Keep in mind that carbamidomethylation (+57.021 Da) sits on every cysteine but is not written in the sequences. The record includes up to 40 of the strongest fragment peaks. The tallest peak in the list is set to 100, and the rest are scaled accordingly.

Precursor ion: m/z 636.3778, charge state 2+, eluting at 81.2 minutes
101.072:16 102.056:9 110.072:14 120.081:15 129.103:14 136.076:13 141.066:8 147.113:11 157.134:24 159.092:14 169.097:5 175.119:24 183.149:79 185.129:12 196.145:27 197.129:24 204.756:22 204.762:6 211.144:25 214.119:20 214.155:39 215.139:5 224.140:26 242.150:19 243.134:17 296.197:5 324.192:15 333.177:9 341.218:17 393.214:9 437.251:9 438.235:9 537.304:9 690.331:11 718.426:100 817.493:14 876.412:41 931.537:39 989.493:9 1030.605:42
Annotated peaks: {"y1 +R": 175.119, "y6": 718.426, "y7 +V": 817.493, "y8 +N": 931.537, "y9 +V": 1030.605, "b2 +QL": 242.150, "b3 +V": 341.218, "b2-18": 224.140, "b3-17": 324.192, "b4-18": 437.251, "b4-17": 438.235, "b5-17": 537.304, "a1": 101.072, "a2": 214.155, "internal VP": 197.129, "internal VN": 214.119, "imm F": 120.081}
Best match: QLVNVPSFIVR
Confidence: 99%
Modified residues: none; Monoisotopic mass: 1270.7398 Da; Bonds covered: 5 of 10; Neutral mass: 1270.741 Da; Order not fixed by the main ion series: Q1-L2, P6-V10
Further peaks fit a co-eluting peptide: LAPIWDELGEK, charge 2, m/z 635.84; its peaks: y1 147.113, b2 185.129, y3 333.177, y6 690.331, y7 876.412, y8 989.493

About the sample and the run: enzyme=trypsin. Spectra were acquired on Q Exactive.